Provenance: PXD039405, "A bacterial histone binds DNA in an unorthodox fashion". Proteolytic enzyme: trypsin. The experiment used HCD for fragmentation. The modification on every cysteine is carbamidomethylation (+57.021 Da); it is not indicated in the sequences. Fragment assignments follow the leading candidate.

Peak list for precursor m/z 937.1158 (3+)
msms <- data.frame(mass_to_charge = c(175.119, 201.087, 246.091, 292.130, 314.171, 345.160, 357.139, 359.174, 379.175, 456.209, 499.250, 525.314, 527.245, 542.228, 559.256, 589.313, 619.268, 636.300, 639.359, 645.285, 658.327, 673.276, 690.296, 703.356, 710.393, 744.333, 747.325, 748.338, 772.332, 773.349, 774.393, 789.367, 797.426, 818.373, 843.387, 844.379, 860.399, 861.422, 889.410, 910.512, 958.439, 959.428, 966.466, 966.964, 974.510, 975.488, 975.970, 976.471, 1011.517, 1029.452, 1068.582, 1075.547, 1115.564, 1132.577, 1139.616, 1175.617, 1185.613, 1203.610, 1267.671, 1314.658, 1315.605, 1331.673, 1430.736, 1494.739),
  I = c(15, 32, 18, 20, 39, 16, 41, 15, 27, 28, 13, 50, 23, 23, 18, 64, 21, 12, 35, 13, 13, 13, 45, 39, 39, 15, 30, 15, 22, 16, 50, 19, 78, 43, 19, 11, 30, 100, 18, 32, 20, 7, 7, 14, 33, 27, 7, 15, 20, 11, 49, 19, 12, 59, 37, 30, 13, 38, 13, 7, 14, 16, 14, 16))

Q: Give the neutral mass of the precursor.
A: Take the m/z, subtract 1.00728, multiply what remains by 3, and you get 2808.326 Da.

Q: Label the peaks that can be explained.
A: y1 175.119, b2 201.087, internal-MN 246.091, internal-YQ 292.130, b3 314.171, internal-NMV 345.160, internal-PSGD 357.139, internal-LMN 359.174, y3 379.175, internal-PSGDV 456.209, y5-CH4SO 525.314, b5-NH3 542.228, b5 559.256, y5 589.313, internal-PSGDVY 619.268, y6-CH4SO 639.359, b6-NH3 673.276, b6 690.296, y6 703.356, y7-CH4SO 710.393, b7-NH3 772.332, y7 774.393, b7 789.367, y8-CH4SO 797.426, b8 860.399, y8 861.422, y9-CH4SO 910.512, y19-H2O²⁺ 966.466, y19-NH3²⁺ 966.964, y9 974.510, y11-CH4SO 1068.582, y10 1075.547, y11-NH3 1115.564, y11 1132.577, y12-CH4SO 1139.616, y12-H2O 1185.613, y12 1203.610, y13-CH4SO 1267.671, y13-NH3 1314.658, b13 1315.605, y13 1331.673, y14-CH4SO 1430.736, y14 1494.739

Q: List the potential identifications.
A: AELMNMVAPSGDVYQAGTLSANPIGM(+15.99)R
How sure: 99%

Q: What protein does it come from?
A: Glutamate-1-semialdehyde 2,1-aminomutase (hemL, Q6MHT9, Bdellovibrio bacteriovorus), residues 282 to 308.

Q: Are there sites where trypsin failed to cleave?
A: The peptide contains none.

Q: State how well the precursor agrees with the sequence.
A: Calculation gives m/z 937.1154, hence an error of +0.4 ppm.